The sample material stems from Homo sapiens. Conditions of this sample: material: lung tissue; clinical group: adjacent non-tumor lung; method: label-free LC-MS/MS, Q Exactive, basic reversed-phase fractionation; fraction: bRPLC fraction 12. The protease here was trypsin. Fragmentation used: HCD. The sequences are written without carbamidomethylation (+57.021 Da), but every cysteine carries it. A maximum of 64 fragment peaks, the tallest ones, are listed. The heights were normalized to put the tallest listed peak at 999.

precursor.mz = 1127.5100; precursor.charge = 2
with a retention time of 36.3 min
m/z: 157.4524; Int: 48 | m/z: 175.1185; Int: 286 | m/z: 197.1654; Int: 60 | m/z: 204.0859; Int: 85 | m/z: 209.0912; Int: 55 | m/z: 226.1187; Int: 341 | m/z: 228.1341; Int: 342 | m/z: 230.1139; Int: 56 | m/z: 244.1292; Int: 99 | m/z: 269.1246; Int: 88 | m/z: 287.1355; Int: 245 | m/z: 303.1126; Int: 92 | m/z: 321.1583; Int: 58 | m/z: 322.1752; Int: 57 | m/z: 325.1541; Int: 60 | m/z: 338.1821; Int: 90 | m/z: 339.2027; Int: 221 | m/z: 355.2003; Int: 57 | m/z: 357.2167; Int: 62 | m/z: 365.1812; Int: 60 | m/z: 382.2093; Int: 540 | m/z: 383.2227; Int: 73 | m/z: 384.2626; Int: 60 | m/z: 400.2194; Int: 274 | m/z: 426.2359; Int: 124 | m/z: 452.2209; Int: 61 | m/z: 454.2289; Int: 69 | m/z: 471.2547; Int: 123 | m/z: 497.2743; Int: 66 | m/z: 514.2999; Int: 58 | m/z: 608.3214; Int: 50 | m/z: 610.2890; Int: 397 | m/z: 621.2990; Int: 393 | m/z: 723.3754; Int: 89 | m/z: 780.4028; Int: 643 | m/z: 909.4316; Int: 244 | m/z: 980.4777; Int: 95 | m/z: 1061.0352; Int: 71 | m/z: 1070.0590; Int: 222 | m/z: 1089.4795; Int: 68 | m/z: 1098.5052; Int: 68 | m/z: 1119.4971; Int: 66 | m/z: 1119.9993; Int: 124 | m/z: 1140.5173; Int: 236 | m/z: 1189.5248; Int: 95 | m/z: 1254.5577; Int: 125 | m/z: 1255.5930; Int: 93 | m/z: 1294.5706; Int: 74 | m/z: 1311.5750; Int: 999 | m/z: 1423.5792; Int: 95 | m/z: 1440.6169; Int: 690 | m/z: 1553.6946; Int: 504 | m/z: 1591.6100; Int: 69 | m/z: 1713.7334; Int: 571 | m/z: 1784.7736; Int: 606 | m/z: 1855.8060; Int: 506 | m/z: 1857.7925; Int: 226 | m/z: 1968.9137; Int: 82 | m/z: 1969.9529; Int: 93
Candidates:
1) (+42.01)-DKLAACLEGNCAEGLGTNYR (prob. 99%)
Formula: C92H148N28O34S2 | Theoretical neutral mass: 2253.0154 Da | Backbone bonds with an ion: 17 of 19 | From protein: Prothrombin (F2, P00734) | Organism: Homo sapiens | Measured neutral mass: 2253.005 Da | Order taken from the database: D1-K2, G16-T17
Peak identities: 175.12 (y1); 338.18 (y2); 452.22 (y3); 610.29 (y5); 723.38 (y6); 780.40 (y7); 909.43 (y8); 980.48 (y9); 1140.52 (y10); 1254.56 (y11); 1311.58 (y12); 1440.62 (y13); 1553.69 (y14); 1713.73 (y15); 1784.77 (y16); 1855.81 (y17); 1968.91 (y18); 321.16 (y2-NH3); 1294.57 (y12-NH3); 1423.58 (y13-NH3); 228.13 (GLG internal); 303.11 (AAC internal); 384.26 (KLAA internal)